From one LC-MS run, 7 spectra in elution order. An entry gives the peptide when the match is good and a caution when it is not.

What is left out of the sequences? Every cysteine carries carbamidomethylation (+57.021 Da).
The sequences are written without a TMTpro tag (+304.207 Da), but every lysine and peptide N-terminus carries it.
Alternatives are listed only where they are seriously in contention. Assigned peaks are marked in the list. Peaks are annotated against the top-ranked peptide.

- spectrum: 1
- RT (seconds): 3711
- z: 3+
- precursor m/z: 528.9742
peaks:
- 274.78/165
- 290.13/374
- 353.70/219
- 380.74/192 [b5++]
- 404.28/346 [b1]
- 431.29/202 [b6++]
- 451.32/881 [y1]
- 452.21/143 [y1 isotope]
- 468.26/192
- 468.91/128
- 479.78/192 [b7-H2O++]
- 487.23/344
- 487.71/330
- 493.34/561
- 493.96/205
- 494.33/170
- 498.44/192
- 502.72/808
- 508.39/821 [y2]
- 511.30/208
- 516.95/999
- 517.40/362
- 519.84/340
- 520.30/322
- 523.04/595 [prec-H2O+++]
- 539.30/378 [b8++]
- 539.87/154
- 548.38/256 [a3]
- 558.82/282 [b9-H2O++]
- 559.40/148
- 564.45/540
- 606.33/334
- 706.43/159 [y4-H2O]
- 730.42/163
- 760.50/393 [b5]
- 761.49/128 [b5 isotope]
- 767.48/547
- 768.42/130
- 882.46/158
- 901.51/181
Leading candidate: VGDLATDTGK
Probability: 0.75

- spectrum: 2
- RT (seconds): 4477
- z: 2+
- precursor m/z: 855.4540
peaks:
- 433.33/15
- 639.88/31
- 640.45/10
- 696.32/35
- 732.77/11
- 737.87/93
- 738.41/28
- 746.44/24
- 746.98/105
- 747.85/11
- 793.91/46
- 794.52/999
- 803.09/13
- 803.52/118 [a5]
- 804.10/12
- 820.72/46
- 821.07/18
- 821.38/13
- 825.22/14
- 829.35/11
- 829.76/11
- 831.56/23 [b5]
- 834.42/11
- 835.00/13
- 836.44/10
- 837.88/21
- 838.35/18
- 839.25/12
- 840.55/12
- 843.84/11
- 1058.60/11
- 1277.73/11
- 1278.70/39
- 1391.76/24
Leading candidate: QVGQNPEGYLTIS
Probability: 0.70

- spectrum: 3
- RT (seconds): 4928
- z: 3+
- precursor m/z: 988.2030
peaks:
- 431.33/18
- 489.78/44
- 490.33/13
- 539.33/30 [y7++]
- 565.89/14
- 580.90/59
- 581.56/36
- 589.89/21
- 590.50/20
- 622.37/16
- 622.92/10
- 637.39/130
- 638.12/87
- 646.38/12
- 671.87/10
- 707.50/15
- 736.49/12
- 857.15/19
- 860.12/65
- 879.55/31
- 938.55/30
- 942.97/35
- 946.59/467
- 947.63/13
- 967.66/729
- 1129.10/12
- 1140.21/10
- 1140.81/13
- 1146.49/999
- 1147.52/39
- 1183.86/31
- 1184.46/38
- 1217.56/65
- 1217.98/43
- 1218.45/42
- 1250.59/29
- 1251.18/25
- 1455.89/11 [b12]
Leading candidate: TAADPEALGIVIGGSGN[+0.9840]GEQIAANK
Probability: 0.35
Other possibilities: TAADPEALGIVIGGSGNGEQIAAN[+0.9840]K [0.20]
The doubt is over which residue is modified.

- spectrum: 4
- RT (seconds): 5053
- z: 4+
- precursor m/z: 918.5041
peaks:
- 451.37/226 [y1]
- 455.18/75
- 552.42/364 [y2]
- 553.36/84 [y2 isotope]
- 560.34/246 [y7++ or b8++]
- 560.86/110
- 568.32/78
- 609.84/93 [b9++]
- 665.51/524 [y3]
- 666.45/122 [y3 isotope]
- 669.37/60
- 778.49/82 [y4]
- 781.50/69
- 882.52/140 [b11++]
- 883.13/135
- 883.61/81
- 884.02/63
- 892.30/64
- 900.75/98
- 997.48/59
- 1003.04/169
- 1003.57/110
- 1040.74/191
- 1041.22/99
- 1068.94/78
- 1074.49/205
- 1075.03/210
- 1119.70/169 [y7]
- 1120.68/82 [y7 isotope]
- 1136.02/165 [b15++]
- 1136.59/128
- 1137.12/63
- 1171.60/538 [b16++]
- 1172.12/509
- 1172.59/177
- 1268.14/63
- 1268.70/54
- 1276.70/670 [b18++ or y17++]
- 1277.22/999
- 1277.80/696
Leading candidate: IASEDGQNVLKDNDYAPIPDEIITK
Probability: 0.90
Theoretical neutral mass: 3669.9923 Da
Bond coverage: 9 of 24
Protein match: Phosphate-binding protein (KY5_3809, A0A291QBG6)
Protein's organism: Streptomyces formicae
Order not shown by the fragments: I1-V9, L10-K11, D12-Y15, P17-I18, P19-E21

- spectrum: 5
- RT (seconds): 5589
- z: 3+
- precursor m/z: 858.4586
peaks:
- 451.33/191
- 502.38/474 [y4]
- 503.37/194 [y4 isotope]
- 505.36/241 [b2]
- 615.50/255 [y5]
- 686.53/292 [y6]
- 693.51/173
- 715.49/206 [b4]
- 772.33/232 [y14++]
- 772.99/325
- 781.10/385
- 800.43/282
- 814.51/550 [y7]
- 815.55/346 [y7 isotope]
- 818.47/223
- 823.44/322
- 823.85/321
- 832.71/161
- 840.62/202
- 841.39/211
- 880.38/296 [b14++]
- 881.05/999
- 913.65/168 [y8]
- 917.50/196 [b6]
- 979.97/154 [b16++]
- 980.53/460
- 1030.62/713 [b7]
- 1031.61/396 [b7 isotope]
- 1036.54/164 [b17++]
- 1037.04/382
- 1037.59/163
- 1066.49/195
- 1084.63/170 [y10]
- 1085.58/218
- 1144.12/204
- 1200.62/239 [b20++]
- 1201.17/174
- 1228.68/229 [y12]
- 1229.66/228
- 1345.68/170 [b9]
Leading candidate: EAPLN[+0.9840]SIWEGSGNVQALDVLR
Probability: 0.95
Theoretical neutral mass: 2572.3458 Da
Bond coverage: 12 of 20
Protein match: Acyl-CoA dehydrogenase (KY5_6350c, A0A291QII2)
Protein's organism: Streptomyces formicae
Order not shown by the fragments: E1-A2, P3-L4, N5-S6, W8-E9, G10-S11, G12-N13, D18-L20

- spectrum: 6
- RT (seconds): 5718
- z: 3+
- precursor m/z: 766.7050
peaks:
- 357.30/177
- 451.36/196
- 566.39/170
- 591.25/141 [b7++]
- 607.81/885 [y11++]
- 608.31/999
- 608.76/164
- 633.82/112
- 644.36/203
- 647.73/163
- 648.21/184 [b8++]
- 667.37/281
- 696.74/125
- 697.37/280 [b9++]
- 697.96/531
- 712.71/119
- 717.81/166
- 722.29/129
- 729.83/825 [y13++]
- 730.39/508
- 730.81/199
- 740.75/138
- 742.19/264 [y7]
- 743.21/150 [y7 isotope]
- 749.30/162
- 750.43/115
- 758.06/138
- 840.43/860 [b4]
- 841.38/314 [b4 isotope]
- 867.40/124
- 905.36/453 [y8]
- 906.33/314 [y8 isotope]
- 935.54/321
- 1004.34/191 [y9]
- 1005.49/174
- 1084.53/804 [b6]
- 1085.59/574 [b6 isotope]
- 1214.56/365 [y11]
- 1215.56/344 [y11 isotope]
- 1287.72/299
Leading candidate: YWGEPFPIVYDEDGVAH
Probability: 0.90
Theoretical neutral mass: 2297.0965 Da
Bond coverage: 6 of 16
Protein match: Leucine--tRNA ligase (leuS, A0A291Q861)
Protein's organism: Streptomyces formicae
Order not shown by the fragments: Y1-E4, P5-F6, D11-H17

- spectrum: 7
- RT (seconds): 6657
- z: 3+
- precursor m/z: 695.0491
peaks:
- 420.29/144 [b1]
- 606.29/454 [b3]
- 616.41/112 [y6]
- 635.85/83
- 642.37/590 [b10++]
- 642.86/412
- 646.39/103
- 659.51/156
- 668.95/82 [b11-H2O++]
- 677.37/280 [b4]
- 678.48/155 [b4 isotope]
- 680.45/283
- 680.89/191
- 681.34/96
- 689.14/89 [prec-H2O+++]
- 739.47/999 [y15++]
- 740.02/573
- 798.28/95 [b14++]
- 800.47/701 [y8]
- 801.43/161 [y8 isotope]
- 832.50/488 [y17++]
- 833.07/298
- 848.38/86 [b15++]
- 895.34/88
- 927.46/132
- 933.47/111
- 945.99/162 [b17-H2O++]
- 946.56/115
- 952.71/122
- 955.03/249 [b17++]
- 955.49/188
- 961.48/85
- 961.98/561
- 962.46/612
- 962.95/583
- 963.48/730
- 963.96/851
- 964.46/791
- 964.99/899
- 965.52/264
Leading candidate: DADAVGTLVDALGAVITR plus a sodium ion in place of a proton (+21.982 Da), site not determined
Probability: 0.35

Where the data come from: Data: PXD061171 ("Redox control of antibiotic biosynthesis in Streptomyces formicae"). The sample is from Streptomyces formicae. Sample details: material: whole-cell biomass; medium: SFM agar; time: 5 days growth. Digestion: trypsin. Data were collected with CID fragmentation on Orbitrap Eclipse. Fragment m/z values are accurate only to about 0.5.